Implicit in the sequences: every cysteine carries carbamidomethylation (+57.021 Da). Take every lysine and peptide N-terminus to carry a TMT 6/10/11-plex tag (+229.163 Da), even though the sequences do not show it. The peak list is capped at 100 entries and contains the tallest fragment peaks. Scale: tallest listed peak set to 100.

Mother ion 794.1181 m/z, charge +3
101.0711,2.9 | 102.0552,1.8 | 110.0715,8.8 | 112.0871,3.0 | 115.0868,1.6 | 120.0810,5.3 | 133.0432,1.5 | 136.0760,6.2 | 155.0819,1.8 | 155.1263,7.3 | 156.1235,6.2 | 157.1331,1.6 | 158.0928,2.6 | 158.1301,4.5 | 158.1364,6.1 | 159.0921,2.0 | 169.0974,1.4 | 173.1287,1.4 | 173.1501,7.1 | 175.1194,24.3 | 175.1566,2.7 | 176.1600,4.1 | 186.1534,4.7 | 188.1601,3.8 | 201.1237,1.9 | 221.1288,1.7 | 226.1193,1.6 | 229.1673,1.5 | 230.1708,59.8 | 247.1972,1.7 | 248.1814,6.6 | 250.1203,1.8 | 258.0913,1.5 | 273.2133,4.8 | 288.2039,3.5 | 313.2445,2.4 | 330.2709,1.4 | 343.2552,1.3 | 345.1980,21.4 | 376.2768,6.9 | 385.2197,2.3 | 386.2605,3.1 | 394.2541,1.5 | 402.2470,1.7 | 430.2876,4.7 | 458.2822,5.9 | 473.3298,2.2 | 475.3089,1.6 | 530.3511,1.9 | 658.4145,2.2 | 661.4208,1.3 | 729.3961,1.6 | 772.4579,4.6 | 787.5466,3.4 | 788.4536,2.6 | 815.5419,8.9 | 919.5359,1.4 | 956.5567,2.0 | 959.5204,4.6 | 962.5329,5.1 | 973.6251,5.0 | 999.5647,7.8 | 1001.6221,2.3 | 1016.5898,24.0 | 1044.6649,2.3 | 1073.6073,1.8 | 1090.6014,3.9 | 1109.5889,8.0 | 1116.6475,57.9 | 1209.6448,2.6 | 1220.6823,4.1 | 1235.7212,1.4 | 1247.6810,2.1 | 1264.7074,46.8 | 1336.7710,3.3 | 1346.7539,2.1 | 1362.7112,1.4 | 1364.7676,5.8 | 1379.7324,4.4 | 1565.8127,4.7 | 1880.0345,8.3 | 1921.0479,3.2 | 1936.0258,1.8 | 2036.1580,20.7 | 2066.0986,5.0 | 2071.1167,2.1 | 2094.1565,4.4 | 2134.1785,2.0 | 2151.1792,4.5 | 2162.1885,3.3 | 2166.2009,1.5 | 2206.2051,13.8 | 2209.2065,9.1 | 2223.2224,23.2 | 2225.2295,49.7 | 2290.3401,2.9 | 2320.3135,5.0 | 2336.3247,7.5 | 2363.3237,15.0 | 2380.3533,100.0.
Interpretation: DIKWDFTPCKNLR
ID confidence: very strong
Alternatives: -
Formula: C100[13C]12H177N24[15N]3O27S
Calculated mass: 2379.3342 Da
Precursor error: -0.7 ppm
Backbone bonds with an ion: 10 of 12
Protein's organism: Homo sapiens
Precursor neutral mass: 2379.332 Da
Residues the ladder does not order: F6-T7, C9-K10
Fragment matches:
ion	m/z
y1+ +R	175.1194
y2+ +L	288.2039
y3+ +N	402.2470
y5+ +CK	919.5359
y6+ +P	1016.5898
y8+ +FT	1264.7074
y9+ +D	1379.7324
y10+ +W	1565.8127
y12+ +IK	2036.1580
b1+ +D	345.1980
b2+ +I	458.2822
b3+ +K	815.5419
b4+ +W	1001.6221
b5+ +D	1116.6475
b7+ +FT	1364.7676
y1-NH3+	158.0928
y3-NH3+	385.2197
y6-NH3+	999.5647
y8-NH3+	1247.6810
y9-NH3+	1362.7112
b7-H2O+	1346.7539
a2+	430.2876
a3+	787.5466
a4+	973.6251
a7+	1336.7710
p+	2380.3533
int PCKN	729.3961
int IKWD	772.4579
imm. R-NH3	112.0871
imm. F	120.0810
imm. C(cam)	133.0432
imm. W	159.0921
cleaved tag	230.1708

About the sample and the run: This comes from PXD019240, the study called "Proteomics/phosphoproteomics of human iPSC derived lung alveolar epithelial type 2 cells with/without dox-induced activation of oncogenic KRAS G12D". The sample derives from Homo sapiens. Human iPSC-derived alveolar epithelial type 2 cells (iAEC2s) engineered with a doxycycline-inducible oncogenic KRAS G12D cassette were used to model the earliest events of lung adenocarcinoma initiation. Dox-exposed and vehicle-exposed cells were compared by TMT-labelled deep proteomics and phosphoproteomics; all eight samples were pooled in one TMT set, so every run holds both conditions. Recorded for this sample: strain: iPSC line with NKX2-1 GFP and SFTPC tdTomato reporters; material: iPSC-derived alveolar epithelial type 2 cells; genotype: doxycycline-inducible KRAS G12D in AAVS1; extract: whole proteome; tmt mix: doxycycline vs vehicle. The peptides result from digestion with trypsin. The instrument was Q Exactive HF-X. The software merged each recognised isotope cluster into one peak at charge 1.